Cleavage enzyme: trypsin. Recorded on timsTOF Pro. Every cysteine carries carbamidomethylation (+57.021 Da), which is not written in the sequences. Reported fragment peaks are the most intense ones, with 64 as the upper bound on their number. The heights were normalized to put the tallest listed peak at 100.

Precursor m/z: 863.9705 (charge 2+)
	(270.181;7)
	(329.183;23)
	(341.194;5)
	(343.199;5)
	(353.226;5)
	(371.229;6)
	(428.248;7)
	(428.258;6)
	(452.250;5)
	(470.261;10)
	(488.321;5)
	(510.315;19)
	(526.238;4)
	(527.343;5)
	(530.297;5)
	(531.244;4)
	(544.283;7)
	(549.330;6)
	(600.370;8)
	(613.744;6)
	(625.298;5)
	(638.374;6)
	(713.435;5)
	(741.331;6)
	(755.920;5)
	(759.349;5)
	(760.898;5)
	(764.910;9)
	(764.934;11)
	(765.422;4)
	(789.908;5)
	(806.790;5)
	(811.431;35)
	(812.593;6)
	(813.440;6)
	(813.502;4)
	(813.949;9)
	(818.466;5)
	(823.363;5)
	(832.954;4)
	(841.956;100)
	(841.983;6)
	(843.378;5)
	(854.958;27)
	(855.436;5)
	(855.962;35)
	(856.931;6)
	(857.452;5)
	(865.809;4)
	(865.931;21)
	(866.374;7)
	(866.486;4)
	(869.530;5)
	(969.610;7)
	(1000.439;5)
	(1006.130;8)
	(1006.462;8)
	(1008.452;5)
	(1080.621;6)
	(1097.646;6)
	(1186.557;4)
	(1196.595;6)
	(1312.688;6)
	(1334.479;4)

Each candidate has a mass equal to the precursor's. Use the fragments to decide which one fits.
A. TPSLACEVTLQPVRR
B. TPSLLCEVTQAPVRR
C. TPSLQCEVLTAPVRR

Best fit: A
Matched b and y ions per candidate: 8 for A, 3 for B and 3 for C.

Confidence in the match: confident
What each peak is: 527.343 y4 | 869.530 y7 | 1097.646 y9 | 549.330 y9^2 | 764.910 y13^2 | 813.440 y14^2 | 470.261 b5 | 759.349 b7 | 510.315 y4-NH3 | 638.374 y5-NH3 | 1080.621 y9-NH3 | 755.920 y13-H2O^2 | 452.250 b5-H2O | 741.331 b7-H2O | 854.958 prec-H2O^2 | 343.199 internal-TLQ | 813.949 y14^2 iso1